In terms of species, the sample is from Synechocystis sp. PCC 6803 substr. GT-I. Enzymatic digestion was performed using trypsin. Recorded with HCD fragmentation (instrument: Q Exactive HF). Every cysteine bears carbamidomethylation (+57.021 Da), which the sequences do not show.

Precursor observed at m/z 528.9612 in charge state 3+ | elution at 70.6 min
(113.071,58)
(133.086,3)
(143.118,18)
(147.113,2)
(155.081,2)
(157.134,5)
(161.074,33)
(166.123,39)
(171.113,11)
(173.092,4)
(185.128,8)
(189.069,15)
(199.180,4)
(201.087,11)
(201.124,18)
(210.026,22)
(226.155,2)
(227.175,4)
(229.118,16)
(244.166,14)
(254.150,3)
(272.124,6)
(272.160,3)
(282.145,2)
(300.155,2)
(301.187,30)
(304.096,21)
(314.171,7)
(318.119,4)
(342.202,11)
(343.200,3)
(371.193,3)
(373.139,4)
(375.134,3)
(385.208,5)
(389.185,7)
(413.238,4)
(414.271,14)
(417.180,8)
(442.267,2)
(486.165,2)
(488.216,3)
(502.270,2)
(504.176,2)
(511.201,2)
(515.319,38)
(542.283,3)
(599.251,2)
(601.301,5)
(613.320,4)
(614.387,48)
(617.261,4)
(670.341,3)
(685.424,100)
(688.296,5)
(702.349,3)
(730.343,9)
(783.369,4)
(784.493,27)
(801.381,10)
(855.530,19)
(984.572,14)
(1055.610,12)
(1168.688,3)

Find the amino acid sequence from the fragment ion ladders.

Precursor m/z 528.9612 at 3+ works out to 1583.862 Da neutral mass.

y series, C-terminal end first, starting from the mass of water plus a proton (19.018):
y1 147.113: +128.095 = K
y2 244.166: +97.053 = P
y3 301.187: +57.021 = G
y4 414.271: +113.084 = L/I
y5 515.319: +101.048 = T
y6 614.387: +99.068 = V
y7 685.424: +71.037 = A
y8 784.493: +99.069 = V
y9 855.530: +71.037 = A
y10 984.572: +129.042 = E
y11 1055.610: +71.038 = A
y12 1168.688: +113.078 = L/I
Last y ion to whole peptide (MH+): 416.18 = an unread stretch

For the b series, read from the N-terminus and start from a proton (1.007):
b2 189.069: +188.062 = a gap that could be G + M, or S + T
b3 304.096: +115.027 = D
b4 417.180: +113.084 = L/I
b6 601.301: +184.121 = a gap that could be A + L/I
b7 730.343: +129.042 = E
b8 801.381: +71.038 = A

Combined: [188.062 Da]DLLAEAVAVTLGPK. These steps give only the mass of each gap. Mass does not tell L from I, so L stands for either.

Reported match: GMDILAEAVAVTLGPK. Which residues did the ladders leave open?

- GM: calculated 188.062, observed 188.062
The peptide's calculated mass is 1583.859 Da.

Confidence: very high
Peak assignments:
143.118 internal-AV-CO
147.113 y(1)
155.081 internal-GP
157.134 internal-LA-CO
161.074 a(2)
171.113 internal-AV
173.092 internal-AE-CO
185.128 internal-LA
189.069 b(2)
199.180 internal-IL-CO
201.087 internal-AE
201.124 internal-VT
226.155 y(2)-H2O
227.175 internal-IL
229.118 internal-DI
244.166 y(2)
254.150 internal-AVT-H2O
272.124 internal-AEA
272.160 internal-AVT
282.145 internal-EAV-H2O
300.155 internal-EAV
301.187 y(3)
304.096 b(3)
314.171 internal-LAE
342.202 internal-DIL
371.193 internal-AEAV
385.208 internal-LAEA
389.185 a(4)
413.238 internal-DILA
414.271 y(4)
417.180 b(4)
515.319 y(5)
601.301 b(6)
614.387 y(6)
685.424 y(7)
702.349 a(7)
730.343 b(7)
783.369 b(8)-H2O
784.493 y(8)
801.381 b(8)
855.530 y(9)
984.572 y(10)
1055.610 y(11)
1168.688 y(12)